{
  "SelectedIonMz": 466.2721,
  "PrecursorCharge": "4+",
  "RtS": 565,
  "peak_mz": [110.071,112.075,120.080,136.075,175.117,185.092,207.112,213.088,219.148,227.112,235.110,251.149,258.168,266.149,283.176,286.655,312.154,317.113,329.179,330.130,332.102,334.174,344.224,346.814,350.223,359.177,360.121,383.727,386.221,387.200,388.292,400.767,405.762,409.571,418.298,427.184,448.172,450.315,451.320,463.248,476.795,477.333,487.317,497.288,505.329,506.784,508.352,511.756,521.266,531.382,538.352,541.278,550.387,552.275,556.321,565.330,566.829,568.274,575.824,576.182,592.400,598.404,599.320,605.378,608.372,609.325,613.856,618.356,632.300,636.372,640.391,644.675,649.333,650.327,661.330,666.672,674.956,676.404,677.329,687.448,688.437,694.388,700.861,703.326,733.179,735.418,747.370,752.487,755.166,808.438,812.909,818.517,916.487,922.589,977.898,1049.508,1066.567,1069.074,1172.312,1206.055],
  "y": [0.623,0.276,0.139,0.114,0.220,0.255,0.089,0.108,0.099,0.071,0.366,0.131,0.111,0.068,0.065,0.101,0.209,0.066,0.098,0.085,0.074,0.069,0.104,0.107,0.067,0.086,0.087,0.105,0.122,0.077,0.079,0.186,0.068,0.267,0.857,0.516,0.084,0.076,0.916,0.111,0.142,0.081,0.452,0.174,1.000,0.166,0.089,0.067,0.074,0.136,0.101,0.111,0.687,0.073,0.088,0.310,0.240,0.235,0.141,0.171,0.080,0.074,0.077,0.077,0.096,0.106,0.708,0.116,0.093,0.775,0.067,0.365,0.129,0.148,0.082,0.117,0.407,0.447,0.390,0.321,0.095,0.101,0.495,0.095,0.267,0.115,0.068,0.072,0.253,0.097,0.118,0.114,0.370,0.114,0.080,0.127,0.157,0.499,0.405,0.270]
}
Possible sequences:
* [TMTpro]-ISMPDVDLHVK[TMTpro] (confidence 99%)
Mods: a TMTpro tag on the N-terminus and a TMTpro tag on K11; Mass error: -1.9 ppm; Share of listed intensity explained: 43%; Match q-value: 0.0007; Protein match: Neuroblast differentiation-associated protein AHNAK (AHNAK, Q09666); Protein positions: 697-707; Taxon: Homo sapiens; Precursor neutral mass: 1861.059 Da; Residues the ladder does not order: D5-D7
Assigned peaks:
| m/z | ion |
|---|---|
| 451.320 | y1 |
| 550.387 | y2 |
| 687.448 | y3 |
| 344.224 | y3++ |
| 400.767 | y4++ |
| 565.330 | y7++ |
| 613.856 | y8++ |
| 409.571 | y8+++ |
| 418.298 | b1 |
| 505.329 | b2 |
| 636.372 | b3 |
| 556.321 | y7-H2O++ |
| 487.317 | b2-H2O |
| 618.356 | b3-H2O |
| 477.333 | a2 |
| 608.372 | a3 |
| 312.154 | int(PDV) |
| 330.130 | int(DVD) |
| 427.184 | int(PDVD) |
| 677.329 | int(PDVDLH) |
| 110.071 | imm H |

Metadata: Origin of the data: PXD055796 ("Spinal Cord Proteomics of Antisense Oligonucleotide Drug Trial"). Organism: Homo sapiens. For digestion, trypsin was used. Run on Orbitrap Astral, fragmented with HCD.